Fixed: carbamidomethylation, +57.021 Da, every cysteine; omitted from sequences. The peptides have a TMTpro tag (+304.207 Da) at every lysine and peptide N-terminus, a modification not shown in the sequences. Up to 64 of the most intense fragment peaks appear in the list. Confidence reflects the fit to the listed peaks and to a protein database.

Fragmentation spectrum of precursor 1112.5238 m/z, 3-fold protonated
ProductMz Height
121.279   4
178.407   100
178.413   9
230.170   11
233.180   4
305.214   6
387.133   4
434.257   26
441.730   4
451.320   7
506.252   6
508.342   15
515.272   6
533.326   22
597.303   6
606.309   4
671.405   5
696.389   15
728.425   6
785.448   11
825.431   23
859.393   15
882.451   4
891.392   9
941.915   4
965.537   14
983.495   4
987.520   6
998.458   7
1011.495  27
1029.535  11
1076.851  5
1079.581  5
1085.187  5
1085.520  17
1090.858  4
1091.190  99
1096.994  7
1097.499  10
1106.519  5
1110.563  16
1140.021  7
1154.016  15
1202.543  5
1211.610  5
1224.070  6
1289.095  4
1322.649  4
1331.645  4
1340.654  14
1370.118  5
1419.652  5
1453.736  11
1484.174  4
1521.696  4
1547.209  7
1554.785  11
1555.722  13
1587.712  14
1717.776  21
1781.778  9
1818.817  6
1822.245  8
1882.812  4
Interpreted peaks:
- 451.320: y1 +K
- 508.342: y2 +G
- 671.405: y3 +Y
- 728.425: y4 +G
- 785.448: y5 +G
- 1029.535: y7 +PM[Oxidation]
- 515.272: y7^2
- 1781.778: y13
- 891.392: y13^2
- 1882.812: y14 +T
- 941.915: y14^2
- 998.458: y15^2 +L
- 434.257: b1 +E
- 533.326: b2 +V
- 696.389: b3 +Y
- 825.431: b4 +E
- 882.451: b5 +G
- 1011.495: b6 +E
- 1110.563: b7 +V
- 1211.610: b8 +T
- 1340.654: b9 +E
- 1453.736: b10 +L
- 1554.785: b11 +T
- 965.537: y7-CH4SO
- 1079.581: y8-CH4SO
- 1717.776: y13-CH4SO
- 859.393: y13-CH4SO^2
- 1818.817: y14-CH4SO
- 1322.649: b9-H2O
- 983.495: a6
- 1091.190: precursor-CH4SO^3
- 1106.519: precursor-H2O^3
- 305.214: intact tag
Peptide call: EVYEGEVTELTPCETENPM[Oxidation]GGYGK and a sodium ion in place of a proton (+21.982 Da), position not fixed by the fragments, probability 90%
From protein: RuvB-like 1 (RUVBL1, Q9Y265) | Protein positions: 129-152

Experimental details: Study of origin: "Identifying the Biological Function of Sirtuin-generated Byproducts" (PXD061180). Species sampled: Homo sapiens. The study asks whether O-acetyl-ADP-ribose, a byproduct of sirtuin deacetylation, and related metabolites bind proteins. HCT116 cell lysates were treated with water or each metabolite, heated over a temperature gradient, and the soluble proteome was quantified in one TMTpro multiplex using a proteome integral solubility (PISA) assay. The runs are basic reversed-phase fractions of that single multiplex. Sample conditions: strain: HCT116; material: cell lysate; extract: soluble fraction after 48-58 °C heat gradient; multiplexed treatments: water control, O-acetyl-ADP-ribose, ADP-ribose, nicotinamide, NAD, AMP (1 mM each). The sample was digested using trypsin. Precursors were fragmented using HCD; instrument: Orbitrap Fusion Lumos.